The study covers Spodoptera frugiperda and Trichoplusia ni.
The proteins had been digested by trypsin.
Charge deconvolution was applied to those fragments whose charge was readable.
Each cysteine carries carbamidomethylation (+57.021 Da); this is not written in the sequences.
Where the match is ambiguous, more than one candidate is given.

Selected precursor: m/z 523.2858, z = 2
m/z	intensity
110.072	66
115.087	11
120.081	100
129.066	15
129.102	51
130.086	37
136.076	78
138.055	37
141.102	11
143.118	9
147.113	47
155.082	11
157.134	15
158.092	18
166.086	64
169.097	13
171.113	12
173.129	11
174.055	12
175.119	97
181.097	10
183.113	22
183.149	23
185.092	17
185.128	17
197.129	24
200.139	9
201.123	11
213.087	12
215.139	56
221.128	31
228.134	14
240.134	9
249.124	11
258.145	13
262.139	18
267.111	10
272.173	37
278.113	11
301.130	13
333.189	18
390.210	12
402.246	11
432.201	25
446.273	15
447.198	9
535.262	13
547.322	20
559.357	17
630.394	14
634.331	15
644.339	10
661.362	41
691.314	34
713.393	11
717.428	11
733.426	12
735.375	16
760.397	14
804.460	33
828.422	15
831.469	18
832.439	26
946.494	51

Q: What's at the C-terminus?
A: R, arginine.

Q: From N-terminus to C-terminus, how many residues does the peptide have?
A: The peptide has 10 residues.

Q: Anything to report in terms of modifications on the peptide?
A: Yes, the peptide is modified: deamidation on N2.

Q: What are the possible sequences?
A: VN[Deamidated]GLNTLASR - 99%

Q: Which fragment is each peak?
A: 158.092 is y1-NH3, 175.119 is y1, 333.189 is y3, 446.273 is y4, 547.322 is y5, 644.339 is y6-NH3, 661.362 is y6, 713.393 is b7, 831.469 is y8, 946.494 is y9

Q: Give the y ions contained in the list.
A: y1, y3, y4, y5, y6, y8 and y9.